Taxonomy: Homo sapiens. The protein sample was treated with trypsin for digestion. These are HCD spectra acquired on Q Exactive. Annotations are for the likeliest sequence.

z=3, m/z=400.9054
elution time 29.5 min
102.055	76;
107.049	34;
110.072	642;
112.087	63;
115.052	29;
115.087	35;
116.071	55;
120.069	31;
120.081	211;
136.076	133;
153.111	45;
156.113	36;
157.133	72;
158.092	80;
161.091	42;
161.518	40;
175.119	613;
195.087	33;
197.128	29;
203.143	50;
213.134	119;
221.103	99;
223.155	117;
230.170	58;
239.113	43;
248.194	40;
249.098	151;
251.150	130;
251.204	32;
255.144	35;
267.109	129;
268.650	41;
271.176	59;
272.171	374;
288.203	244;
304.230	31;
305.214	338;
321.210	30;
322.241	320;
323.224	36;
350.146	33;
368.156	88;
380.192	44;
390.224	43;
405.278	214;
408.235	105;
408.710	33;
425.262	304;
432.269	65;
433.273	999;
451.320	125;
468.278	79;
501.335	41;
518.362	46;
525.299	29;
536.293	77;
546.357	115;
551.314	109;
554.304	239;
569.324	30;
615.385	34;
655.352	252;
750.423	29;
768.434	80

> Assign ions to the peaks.
175.119 [y1], 288.203 [y2], 425.262 [y3], 213.134 [y3++], 554.304 [y4], 655.352 [y5], 768.434 [y6], 433.273 [b1], 546.357 [b2], 158.092 [y1-NH3], 271.176 [y2-NH3], 408.235 [y3-NH3], 536.293 [y4-H2O], 268.650 [y4-H2O++], 750.423 [y6-H2O], 405.278 [a1], 518.362 [a2], 223.155 [HL-CO internal], 239.113 [EH-CO internal], 249.098 [EH-H2O internal], 251.150 [HL internal], 267.109 [EH internal], 350.146 [TEH-H2O internal], 368.156 [TEH internal], 380.192 [EHL internal], 102.055 [E immonium], 110.072 [H immonium], 112.087 [R-NH3 immonium], 305.214 [intact tag]

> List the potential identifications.
(tmtpro)-QLTEHLR - 99%

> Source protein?
Zinc finger protein 425 (ZNF425, Q6IV72), residues 596 to 602 (shared; other genes: 2).

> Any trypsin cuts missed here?
No missed cleavages.

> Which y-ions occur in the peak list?
y1, y2, y3, y4, y5 and y6.